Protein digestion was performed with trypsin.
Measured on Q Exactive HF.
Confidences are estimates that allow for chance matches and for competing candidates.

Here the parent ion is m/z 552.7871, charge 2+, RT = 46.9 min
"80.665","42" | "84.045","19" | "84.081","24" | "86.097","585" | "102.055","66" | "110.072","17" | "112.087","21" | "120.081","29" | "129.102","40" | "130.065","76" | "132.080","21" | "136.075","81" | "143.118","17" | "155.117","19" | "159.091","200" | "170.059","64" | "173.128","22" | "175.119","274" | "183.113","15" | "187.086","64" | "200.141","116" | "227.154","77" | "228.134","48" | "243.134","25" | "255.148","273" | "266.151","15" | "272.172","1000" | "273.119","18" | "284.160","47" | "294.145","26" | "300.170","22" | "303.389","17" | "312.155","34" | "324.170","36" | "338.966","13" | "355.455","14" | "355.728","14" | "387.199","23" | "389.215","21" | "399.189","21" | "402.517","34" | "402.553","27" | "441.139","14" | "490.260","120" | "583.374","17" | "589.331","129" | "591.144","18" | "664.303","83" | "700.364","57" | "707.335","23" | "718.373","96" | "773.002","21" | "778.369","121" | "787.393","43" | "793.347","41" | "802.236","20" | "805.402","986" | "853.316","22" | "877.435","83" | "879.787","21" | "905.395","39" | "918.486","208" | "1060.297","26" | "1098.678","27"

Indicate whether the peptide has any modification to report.
No, nothing to report.

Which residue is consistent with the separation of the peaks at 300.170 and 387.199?
Between the peaks lies a gap of 87.029, matching serine (S), for which the residue mass is 87.032.

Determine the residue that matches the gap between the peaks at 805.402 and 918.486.
With a residue mass of 113.084, leucine or isoleucine (L/I) matches the gap of 113.084.

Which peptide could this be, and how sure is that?
- WLSEVTVDR	secure

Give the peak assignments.
a2 at 272.172 | y7 at 805.402 | L/I immonium at 86.097 | y1 at 175.119 | y8 at 918.486 | W immonium at 159.091 | y5 at 589.331 | y4 at 490.260 | y6 at 718.373 | E immonium at 102.055 | y6-H2O at 700.364 | y7-H2O at 787.393 | b3 at 387.199 | b2 at 300.170 | R-NH3 immonium at 112.087 | y3 at 389.215 | E-H2O immonium at 84.045 | y2-NH3 at 273.119